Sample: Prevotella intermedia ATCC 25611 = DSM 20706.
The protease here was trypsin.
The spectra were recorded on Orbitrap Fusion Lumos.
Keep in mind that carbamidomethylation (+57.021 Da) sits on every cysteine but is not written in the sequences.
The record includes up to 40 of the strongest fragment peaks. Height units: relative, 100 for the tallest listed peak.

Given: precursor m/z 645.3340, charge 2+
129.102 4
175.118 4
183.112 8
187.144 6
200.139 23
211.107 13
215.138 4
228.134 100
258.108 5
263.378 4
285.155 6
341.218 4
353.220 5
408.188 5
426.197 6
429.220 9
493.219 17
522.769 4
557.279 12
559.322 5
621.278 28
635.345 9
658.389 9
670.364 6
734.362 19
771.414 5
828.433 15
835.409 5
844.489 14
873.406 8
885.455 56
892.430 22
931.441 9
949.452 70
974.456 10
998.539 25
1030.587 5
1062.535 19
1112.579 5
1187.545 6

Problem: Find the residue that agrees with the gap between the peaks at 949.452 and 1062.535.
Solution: The match is leucine or isoleucine (L/I): gap 113.083, residue mass 113.084.

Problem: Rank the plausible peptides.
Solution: INIGGTLQGNM(ox)R (confidence 99%)

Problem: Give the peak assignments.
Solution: 175.118 is y1, 187.144 is int(TL-CO), 200.139 is a2, 211.107 is b2-NH3, 215.138 is int(TL), 228.134 is b2, 285.155 is int(NIG), 341.218 is b3, 429.220 is y4-CH4SO, 493.219 is y4, 522.769 is y10-H2O(2+), 557.279 is y5-CH4SO, 621.278 is y5, 670.364 is y6-CH4SO, 734.362 is y6, 771.414 is y7-CH4SO, 828.433 is y8-CH4SO, 835.409 is y7, 885.455 is y9-CH4SO, 892.430 is y8, 931.441 is y9-H2O, 949.452 is y9, 998.539 is y10-CH4SO, 1062.535 is y10, 1112.579 is y11-CH4SO
Likely co-fragmented peptide: QESVSVVNGAGLK (2+, m/z 644.35): 258.108 is b2, 559.322 is y6, 658.389 is y7, 844.489 is y9, 1030.587 is y11